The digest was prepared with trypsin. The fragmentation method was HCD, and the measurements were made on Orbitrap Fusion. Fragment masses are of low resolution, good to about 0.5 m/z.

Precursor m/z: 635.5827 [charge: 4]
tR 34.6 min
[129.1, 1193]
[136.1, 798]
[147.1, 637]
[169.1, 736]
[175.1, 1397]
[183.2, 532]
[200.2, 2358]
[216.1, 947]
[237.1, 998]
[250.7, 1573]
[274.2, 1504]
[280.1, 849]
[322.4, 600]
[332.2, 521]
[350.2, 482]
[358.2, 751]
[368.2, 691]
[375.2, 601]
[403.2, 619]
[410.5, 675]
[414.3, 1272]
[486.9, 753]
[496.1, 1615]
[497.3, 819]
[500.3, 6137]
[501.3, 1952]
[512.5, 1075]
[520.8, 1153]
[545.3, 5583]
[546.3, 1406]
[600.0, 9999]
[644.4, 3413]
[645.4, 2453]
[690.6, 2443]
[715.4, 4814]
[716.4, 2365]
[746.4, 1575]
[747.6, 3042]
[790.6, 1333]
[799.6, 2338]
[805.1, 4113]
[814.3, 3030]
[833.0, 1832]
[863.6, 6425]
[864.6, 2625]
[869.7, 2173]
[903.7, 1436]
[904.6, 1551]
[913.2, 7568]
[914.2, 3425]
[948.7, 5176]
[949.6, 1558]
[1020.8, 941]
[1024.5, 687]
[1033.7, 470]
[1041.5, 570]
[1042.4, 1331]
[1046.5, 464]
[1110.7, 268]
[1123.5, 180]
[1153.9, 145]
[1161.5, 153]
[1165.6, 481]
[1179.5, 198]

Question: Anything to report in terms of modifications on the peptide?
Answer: No, none to report.

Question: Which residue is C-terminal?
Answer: Arginine (R).

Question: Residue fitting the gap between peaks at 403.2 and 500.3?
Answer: The spacing comes out at 97.1. That corresponds to proline (P), residue mass 97.1.

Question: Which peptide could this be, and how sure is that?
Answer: RGSLMVASEDNPRLAQVSQPEVR
Match probability: 99%
Alternative assignments: none

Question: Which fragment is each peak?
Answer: {"129.1": "a1", "175.1": "y1", "250.7": "y4 2+", "274.2": "y2", "403.2": "y3", "414.3": "b4", "500.3": "y4", "501.3": "y4 M+1", "545.3": "b5", "546.3": "b5 M+1", "644.4": "b6", "690.6": "y12 2+", "715.4": "y6 or b7", "747.6": "y13 2+", "790.6": "b15-H2O 2+", "799.6": "b15 2+", "805.1": "y14 2+", "814.3": "y7", "863.6": "b16 2+", "869.7": "y15 2+", "913.2": "y16 2+ or b17 2+", "948.7": "y17 2+", "1020.8": "b19 2+", "1046.5": "b10"}

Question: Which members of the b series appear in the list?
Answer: b4, b5, b6, b10, b15, b16 and b19.

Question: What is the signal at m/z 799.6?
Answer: At m/z 799.6 the ion is b15 2+, which denotes the first 15 residues (RGSLMVASEDNPRLA), charge 2+.